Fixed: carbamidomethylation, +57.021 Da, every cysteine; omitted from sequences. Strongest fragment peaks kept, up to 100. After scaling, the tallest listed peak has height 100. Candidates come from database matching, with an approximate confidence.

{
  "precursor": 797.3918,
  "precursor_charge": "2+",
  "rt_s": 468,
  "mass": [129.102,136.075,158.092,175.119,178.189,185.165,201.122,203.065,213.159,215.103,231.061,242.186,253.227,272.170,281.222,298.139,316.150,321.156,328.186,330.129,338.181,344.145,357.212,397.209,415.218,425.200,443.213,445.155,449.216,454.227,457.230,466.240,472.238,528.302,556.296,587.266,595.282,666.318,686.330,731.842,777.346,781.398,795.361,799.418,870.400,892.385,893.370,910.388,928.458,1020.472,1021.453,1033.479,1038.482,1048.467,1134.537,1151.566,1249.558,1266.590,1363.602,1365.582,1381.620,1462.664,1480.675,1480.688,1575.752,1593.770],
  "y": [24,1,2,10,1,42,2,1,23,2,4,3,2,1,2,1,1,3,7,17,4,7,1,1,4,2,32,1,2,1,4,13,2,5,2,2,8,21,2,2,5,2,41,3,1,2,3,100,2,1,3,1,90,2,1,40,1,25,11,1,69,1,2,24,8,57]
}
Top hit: IVDDLKDEAEQYR
Confidence in the match: confident
Also possible: none close
Mods: none
Formula: C68H108N18O26
Error: +0.5 ppm
Share of listed intensity explained: 91%
Bonds covered: 12 of 12
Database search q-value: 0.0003
Neutral mass: 1592.769 Da
Residues whose order the peaks leave open: none
Fragment annotation:
136.075: Y immonium
158.092: y1-17
175.119: y1
185.165: a2
203.065: internal DD-28
213.159: b2
215.103: internal VD
231.061: internal DD
242.186: internal LK
321.156: y2-17
328.186: b3
330.129: internal VDD
338.181: y2
344.145: internal DDL
357.212: internal DLK
415.218: a4
425.200: b4-18
443.213: b4
445.155: internal DEAE
449.216: y3-17
466.240: y3
472.238: internal DDLK
528.302: a5
556.296: b5
595.282: y4
666.318: y5
731.842: y12-18(2+)
777.346: y6-18
795.361: y6
799.418: b7
892.385: y7-18
910.388: y7
928.458: b8
1020.472: y8-18
1021.453: y8-17
1038.482: y8
1134.537: y9-17
1151.566: y9
1249.558: y10-17
1266.590: y10
1363.602: y11-18
1381.620: y11
1462.664: y12-18
1480.688: y12
1593.770: prec

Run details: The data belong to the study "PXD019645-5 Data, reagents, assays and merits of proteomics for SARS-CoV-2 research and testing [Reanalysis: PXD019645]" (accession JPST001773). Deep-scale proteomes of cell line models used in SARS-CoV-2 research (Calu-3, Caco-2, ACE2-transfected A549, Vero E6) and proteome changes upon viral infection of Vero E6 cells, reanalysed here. Digested with trypsin. Instrument of acquisition: Orbitrap Fusion Lumos.